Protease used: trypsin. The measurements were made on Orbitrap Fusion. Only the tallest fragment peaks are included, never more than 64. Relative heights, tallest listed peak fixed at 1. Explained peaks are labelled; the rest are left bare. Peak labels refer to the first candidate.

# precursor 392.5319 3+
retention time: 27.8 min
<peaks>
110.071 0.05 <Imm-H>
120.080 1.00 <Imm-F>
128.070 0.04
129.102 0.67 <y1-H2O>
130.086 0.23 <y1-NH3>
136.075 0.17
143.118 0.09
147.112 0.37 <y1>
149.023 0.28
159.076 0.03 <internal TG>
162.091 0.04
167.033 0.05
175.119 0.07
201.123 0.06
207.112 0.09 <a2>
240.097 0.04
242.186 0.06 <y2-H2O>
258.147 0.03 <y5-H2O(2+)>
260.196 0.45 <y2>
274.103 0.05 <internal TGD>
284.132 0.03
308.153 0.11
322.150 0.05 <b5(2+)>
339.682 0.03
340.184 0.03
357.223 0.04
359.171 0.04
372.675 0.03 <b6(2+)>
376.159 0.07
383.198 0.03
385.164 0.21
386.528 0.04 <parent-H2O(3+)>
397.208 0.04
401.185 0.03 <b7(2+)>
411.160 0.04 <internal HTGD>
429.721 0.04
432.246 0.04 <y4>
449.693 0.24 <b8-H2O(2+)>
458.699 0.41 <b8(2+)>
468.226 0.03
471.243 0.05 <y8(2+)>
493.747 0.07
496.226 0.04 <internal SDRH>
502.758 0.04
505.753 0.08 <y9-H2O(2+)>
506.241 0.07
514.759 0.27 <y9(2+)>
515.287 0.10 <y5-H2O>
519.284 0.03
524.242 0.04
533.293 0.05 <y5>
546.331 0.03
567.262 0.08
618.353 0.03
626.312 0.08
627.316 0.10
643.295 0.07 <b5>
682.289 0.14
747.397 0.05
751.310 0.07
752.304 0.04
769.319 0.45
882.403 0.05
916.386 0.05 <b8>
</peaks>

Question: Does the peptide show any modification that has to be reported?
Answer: No, none.

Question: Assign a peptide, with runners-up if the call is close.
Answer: {"FSDRHTGDLK": "99%"}

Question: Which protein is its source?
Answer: Thiamine pyrophosphate-binding protein (WMQ36_17180, A0ABV1DAC0, Enterocloster hominis), residues 278 to 287.

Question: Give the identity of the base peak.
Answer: You are looking at Imm-F at m/z 120.080, which corresponds to the immonium ion of phenylalanine.